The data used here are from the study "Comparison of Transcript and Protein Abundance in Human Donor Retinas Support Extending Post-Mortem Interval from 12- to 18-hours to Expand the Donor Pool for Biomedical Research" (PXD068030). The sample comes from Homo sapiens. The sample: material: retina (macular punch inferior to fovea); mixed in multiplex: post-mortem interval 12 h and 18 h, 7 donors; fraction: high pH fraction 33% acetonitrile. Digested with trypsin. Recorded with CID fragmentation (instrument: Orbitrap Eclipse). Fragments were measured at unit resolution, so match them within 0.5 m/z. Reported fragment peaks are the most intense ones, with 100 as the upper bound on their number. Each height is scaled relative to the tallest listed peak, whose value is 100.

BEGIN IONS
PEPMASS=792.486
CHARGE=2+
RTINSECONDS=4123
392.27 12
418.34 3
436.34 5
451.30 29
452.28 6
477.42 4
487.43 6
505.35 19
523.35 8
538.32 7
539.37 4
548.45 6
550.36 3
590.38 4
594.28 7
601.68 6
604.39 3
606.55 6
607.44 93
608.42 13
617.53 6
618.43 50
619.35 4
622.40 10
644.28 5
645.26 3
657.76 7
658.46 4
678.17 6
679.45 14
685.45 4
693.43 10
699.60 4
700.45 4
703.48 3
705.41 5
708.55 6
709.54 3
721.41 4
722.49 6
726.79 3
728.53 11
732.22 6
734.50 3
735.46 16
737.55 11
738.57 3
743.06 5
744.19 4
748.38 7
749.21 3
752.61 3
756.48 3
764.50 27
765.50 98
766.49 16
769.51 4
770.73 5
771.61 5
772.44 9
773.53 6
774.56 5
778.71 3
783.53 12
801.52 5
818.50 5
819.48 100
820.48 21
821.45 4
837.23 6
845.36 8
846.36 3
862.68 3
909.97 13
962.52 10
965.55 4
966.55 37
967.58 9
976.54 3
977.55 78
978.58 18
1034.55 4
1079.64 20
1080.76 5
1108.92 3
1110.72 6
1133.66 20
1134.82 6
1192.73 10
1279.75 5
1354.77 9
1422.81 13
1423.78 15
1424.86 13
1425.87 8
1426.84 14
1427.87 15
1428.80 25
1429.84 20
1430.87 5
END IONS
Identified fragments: 451.30 = y1, 550.36 = y2, 607.44 = y3, 722.49 = y4, 819.48 = y5, 966.55 = y6, 1079.64 = y7, 1192.73 = y8, 392.27 = b1, 505.35 = b2, 618.43 = b3, 765.50 = b4, 862.68 = b5, 977.55 = b6, 1034.55 = b7, 1133.66 = b8, 705.41 = y4-NH3, 801.52 = y5-H2O, 477.42 = a2, 783.53 = p-H2O^2, 452.28 = y1 iso1, 608.42 = y3 iso1, 619.35 = b3 iso1, 766.49 = b4 iso1, 820.48 = y5 iso1, 967.58 = y6 iso1, 978.58 = b6 iso1, 1080.76 = y7 iso1, 1134.82 = b8 iso1
Shortlist:
1. (+304.21)-SILFPN(+0.98)GVK(+304.21) (confident)
Chemical formula: C62[13C]14H124N12[15N]4O19; Cleavages seen: 8 of 8; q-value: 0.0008; Source protein: Interphotoreceptor matrix proteoglycan 2 (IMPG2, Q9BZV3); Protein positions: 82-90; Observed mass: 1582.957 Da